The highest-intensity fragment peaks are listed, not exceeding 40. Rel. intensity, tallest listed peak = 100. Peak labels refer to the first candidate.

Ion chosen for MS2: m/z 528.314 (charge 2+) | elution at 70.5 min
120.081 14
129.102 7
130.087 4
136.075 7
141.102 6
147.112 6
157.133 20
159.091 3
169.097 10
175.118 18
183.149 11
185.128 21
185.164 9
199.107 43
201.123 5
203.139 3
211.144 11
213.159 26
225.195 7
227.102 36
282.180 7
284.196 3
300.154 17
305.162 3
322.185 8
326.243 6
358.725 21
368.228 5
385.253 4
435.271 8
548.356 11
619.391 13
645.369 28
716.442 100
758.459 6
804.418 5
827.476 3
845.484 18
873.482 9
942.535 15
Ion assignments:
175.118	y1 +R
322.185	y2 +F
435.271	y3 +I
548.356	y4 +L
619.391	y5 +A
716.442	y6 +P
358.725	y6++
845.484	y7 +E
942.535	y8 +P
211.144	b2 +IP
305.162	y2-NH3
827.476	y7-H2O
183.149	a2
141.102	int(PA-CO)
157.133	int(AL-CO)
169.097	int(PA)
185.128	int(AL)
199.107	int(PE-CO)
227.102	int(PE)
282.180	int(PAL)
120.081	F immonium
Leading candidate: IPEPALIFR - 99%
Chemical formula: C51H82N12O12
Theoretical neutral mass: 1054.6175 Da
Explained intensity: 71%
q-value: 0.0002
Protein match: Exopolyphosphatase PRUNE1 (Prune1, Q8BIW1)
Residues: 78-86
Organism: Mus musculus
Precursor neutral mass: 1054.613 Da
Stretches of unproven order: none

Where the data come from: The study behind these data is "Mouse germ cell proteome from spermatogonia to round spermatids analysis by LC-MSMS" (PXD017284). The material is from Mus musculus. Sample conditions: material: male germ cells; fraction: fraction 4. Digest: trypsin. The mass spectrometer used was Q Exactive HF, with HCD as the fragmentation method.